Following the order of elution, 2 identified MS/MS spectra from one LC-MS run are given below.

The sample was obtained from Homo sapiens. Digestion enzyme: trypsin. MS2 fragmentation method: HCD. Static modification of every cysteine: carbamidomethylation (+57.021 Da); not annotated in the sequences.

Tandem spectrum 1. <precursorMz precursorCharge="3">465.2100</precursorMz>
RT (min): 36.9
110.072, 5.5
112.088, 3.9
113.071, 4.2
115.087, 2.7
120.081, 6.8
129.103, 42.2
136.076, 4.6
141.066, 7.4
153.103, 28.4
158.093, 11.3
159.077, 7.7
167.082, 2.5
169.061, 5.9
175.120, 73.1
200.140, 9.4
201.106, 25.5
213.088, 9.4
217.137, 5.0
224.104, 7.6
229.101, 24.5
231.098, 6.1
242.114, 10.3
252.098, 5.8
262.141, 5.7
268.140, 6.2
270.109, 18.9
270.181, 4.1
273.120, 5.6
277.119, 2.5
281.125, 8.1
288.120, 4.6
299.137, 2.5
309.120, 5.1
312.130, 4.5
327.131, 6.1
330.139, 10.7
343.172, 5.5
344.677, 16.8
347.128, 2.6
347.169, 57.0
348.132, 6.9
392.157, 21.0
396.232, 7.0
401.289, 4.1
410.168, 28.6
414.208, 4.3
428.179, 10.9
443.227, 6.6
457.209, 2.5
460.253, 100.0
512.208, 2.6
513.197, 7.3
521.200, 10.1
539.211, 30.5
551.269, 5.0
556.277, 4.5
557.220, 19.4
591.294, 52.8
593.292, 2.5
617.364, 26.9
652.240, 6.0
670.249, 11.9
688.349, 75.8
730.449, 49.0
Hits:
1. EGTGTEMPMIGDR (confidence 0.99)
Protein match: Peptidyl-prolyl cis-trans isomerase FKBP4 (FKBP4, Q02790)
Location: 40-52
Fragment assignments: y4 (460.253), y6 (688.349), y1 (175.120), y3 (347.169), y5 (591.294), internal-MP-CO (201.106), internal-MP (229.101), b6-H2O (557.220), b3-H2O (270.109), y6++ (344.677), y1-NH3 (158.093), b5-H2O (428.179), y3-NH3 (330.139), internal-TE-H2O (213.088), a2 (159.077), y4-NH3 (443.227), internal-TE (231.098), b4-H2O (327.131), b2-H2O (169.061), y2-NH3 (273.120), b3 (288.120), R-NH3 immonium (112.088)

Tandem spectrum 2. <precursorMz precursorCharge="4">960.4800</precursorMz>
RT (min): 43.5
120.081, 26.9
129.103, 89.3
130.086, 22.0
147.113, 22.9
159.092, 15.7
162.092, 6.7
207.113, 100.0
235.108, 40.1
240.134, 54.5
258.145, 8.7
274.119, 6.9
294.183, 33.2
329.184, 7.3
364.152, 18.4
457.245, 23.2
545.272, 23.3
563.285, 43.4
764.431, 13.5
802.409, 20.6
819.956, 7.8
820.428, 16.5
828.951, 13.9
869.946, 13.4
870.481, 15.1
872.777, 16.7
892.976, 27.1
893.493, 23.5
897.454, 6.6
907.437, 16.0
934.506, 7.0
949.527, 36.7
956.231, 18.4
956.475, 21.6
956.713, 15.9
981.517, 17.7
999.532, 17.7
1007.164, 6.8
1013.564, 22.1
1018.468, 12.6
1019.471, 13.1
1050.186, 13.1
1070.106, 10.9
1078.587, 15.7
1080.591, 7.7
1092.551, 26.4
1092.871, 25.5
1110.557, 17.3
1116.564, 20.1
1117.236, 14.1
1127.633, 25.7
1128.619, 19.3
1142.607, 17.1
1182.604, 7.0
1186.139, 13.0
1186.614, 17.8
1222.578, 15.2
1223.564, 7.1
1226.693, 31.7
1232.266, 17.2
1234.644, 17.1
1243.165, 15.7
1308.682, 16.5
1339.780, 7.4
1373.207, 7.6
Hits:
1. SFEKAKESWEMNSEEKLEQSTIVKERGTVYFK as its M+1 isotope (confidence 0.85)
2. SFEKAKESWEMN[+0.9840]SEEKLEQSTIVKERGTVYFK (confidence 0.05)
Deamidation and a 13C precursor both add about 1 Da.
Protein match: Peptidyl-prolyl cis-trans isomerase FKBP4 (FKBP4, Q02790)
Location: 251-282
Fragment assignments (top candidate): a2 (207.113), y1-H2O (129.103), internal-EK-H2O (240.134), b5 (563.285), b2 (235.108), y16++ (949.527), y2 (294.183), y10 (1226.693), y15++ (892.976), F immonium (120.081), y27+++ (1092.551), y9 (1127.633), b5-H2O (545.272), y3 (457.245), y1 (147.113), y17++ (1013.564), y1-NH3 (130.086), b7-H2O (802.409), b3 (364.152), y8-H2O (981.517), y8 (999.532), y21-NH3++ (1234.644), y19++ (1142.607), y22+++ (872.777), b7 (820.428), y22++ (1308.682), y21++ (1243.165), W immonium (159.092), b10 (1222.578), y7 (870.481), y13++ (764.431), y20++ (1186.139), b17-H2O++ (1018.468), internal-EK (258.145), y14-NH3++ (819.956), y23++ (1373.207), y11 (1339.780), y5++ (329.184), internal-SW (274.119)